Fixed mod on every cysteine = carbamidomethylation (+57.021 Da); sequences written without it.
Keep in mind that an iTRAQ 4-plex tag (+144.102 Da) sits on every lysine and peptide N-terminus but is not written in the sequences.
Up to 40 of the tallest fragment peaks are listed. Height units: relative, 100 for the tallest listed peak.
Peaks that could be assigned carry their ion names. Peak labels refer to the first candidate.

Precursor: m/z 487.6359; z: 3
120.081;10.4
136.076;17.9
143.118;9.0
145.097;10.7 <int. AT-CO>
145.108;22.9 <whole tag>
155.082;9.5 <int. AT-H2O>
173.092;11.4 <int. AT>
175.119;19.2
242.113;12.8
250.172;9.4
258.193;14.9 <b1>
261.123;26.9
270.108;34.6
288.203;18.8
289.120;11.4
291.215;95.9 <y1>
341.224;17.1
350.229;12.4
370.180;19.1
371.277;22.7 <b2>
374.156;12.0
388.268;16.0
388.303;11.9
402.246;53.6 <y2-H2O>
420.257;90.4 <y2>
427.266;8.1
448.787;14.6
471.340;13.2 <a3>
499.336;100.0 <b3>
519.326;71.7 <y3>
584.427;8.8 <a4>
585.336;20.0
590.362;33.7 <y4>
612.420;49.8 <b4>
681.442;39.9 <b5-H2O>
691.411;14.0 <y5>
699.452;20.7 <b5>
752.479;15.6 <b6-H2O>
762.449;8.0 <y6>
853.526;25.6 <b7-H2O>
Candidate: LLQLSATAVEK (99%)
Matched intensity: 71% | Cleavages seen: 10 of 10 | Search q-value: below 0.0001 | Species: Mus musculus | Neutral mass: 1459.886 Da | Residues whose order the peaks leave open: none

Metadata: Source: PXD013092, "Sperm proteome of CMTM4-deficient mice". Organism of origin: Mus musculus. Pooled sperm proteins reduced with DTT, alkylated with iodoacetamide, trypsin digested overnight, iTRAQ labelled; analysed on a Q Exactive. Conditions of this sample: material: sperm; itraq mix: Cmtm4 knockout and wild type. Protein cleavage by trypsin. Mass spectrometer used: Q Exactive.